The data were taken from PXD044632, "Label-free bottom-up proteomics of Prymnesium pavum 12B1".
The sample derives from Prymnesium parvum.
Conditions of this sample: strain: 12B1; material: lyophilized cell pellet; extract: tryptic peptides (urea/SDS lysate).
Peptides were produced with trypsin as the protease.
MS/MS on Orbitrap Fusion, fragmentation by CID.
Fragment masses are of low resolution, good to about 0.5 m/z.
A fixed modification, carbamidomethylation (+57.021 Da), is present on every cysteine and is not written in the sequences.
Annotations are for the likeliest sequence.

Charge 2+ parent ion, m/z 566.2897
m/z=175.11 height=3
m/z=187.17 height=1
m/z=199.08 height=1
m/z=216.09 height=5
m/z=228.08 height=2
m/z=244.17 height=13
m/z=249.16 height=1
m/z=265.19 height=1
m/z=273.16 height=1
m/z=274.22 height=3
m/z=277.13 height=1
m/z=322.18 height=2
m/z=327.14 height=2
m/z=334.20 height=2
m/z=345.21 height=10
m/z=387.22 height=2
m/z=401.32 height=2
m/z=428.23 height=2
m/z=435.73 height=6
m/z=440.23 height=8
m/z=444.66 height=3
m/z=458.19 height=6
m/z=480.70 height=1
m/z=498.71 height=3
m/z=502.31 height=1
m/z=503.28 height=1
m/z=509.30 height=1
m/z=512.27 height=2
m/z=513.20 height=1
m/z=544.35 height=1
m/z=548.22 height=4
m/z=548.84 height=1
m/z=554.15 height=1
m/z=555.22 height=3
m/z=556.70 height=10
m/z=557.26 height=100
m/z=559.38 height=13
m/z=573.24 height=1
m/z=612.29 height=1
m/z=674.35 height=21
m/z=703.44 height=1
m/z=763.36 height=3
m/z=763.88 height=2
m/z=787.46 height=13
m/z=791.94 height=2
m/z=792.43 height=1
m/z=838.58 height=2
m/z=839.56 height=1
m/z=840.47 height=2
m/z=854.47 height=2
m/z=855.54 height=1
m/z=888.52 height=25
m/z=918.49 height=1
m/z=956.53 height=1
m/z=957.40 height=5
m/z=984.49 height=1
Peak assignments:
- 175.11: y1+ +R
- 274.22: y2+ +V
- 559.38: y5+ +GDL
- 674.35: y6+ +D
- 787.46: y7+ +I
- 888.52: y8+ +T
- 244.17: b2+ +GW
- 345.21: b3+ +T
- 458.19: b4+ +I
- 957.40: b9+
- 435.73: y8-H2O++
- 327.14: b3-H2O+
- 440.23: b4-H2O+
- 555.22: b5-H2O+
- 216.09: a2+
- 557.26: parent-H2O++
Peptide: GWTIDGDLVR
How sure: very high
Also possible: nothing close
Modifications: none
Monoisotopic mass: 1130.5720 Da
Error: -6.3 ppm
Intensity explained: 76%
Cleavages seen: 6 of 9
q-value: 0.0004
Source protein: Eukaryotic translation initiation factor 3 subunit K (AB1Y20_002051, A0AB34J9A0)
Neutral mass: 1130.565 Da
Stretches of unproven order: G1-W2, G6-L8